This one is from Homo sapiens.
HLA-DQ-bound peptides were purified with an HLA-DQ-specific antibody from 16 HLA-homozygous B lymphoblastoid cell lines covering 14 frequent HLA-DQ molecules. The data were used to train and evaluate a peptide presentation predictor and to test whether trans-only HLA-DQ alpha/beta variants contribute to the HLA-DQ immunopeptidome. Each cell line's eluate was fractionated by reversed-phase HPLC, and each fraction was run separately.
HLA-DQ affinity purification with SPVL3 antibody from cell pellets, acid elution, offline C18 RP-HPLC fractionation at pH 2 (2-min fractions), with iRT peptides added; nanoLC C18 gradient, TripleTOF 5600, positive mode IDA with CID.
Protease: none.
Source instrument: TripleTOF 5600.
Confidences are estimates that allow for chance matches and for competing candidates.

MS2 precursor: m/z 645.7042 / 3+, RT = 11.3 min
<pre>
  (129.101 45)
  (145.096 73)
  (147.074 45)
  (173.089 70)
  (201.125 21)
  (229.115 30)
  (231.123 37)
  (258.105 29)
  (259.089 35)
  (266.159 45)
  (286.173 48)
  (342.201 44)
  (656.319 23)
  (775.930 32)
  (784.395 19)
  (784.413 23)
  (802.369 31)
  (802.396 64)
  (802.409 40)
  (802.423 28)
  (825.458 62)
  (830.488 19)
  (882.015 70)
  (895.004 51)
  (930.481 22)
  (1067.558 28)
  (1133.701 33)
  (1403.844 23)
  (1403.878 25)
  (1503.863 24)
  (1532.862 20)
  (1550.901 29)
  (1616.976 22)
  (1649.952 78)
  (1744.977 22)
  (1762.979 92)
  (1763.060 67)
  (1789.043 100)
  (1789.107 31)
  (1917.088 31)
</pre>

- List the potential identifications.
  TALVELLKHKPKATEEQ (prob. 99%)

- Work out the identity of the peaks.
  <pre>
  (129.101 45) [unassigned]
  (145.096 73) [a2]
  (147.074 45) [y1]
  (173.089 70) [b2]
  (201.125 21) [internal VE-CO]
  (229.115 30) [internal VE]
  (231.123 37) [unassigned]
  (258.105 29) [y2-H2O]
  (259.089 35) [y2-NH3]
  (266.159 45) [internal KH]
  (286.173 48) [b3]
  (342.201 44) [internal LVE]
  (656.319 23) [internal PKATEE]
  (775.930 32) [y13++]
  (784.395 19) [y7-H2O]
  (784.413 23) [unassigned]
  (802.369 31) [unassigned]
  (802.396 64) [y7]
  (802.409 40) [unassigned]
  (802.423 28) [unassigned]
  (825.458 62) [y14++]
  (830.488 19) [b15++]
  (882.015 70) [y15++]
  (895.004 51) [b16++]
  (930.481 22) [y8]
  (1067.558 28) [y9]
  (1133.701 33) [b10]
  (1403.844 23) [y12-H2O]
  (1403.878 25) [unassigned]
  (1503.863 24) [unassigned]
  (1532.862 20) [y13-H2O]
  (1550.901 29) [y13]
  (1616.976 22) [unassigned]
  (1649.952 78) [y14]
  (1744.977 22) [y15-H2O]
  (1762.979 92) [y15]
  (1763.060 67) [unassigned]
  (1789.043 100) [b16]
  (1789.107 31) [unassigned]
  (1917.088 31) [unassigned]
</pre>

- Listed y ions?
  y1, y7, y8, y9, y13, y14 and y15.

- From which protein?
  Albumin (ALB, P02769, Bos taurus), residues 550 to 566.

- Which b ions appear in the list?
  b2, b3, b10, b15 and b16.